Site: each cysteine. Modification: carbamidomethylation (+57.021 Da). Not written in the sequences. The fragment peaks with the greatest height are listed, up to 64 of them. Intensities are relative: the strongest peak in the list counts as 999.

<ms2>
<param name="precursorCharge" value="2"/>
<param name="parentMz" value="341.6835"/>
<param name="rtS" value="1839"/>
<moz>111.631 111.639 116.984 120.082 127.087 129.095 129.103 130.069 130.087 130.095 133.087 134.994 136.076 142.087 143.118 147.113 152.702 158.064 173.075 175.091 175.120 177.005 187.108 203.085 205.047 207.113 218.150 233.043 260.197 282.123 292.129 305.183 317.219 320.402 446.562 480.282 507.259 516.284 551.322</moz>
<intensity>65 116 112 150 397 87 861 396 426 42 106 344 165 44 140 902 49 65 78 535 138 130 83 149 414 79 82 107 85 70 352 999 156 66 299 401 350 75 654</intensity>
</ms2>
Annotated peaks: 147.113 = y1, 260.197 = y2, 317.219 = y3, 480.282 = y4, 551.322 = y5, 203.085 = b2, 129.103 = y1-18, 130.087 = y1-17, 175.091 = a2, 292.129 = AYG internal, 136.076 = immonium Y
Match: MAYGIK
Confidence in the match: 0.99
Molecular formula: C31H51N7O8S
Monoisotopic mass: 681.3520 Da
Matched intensity: 48%
Species: Homo sapiens
Stretches of unproven order: none

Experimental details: The sample under study is from Homo sapiens. Protein digestion was performed with trypsin. Fragmentation = HCD.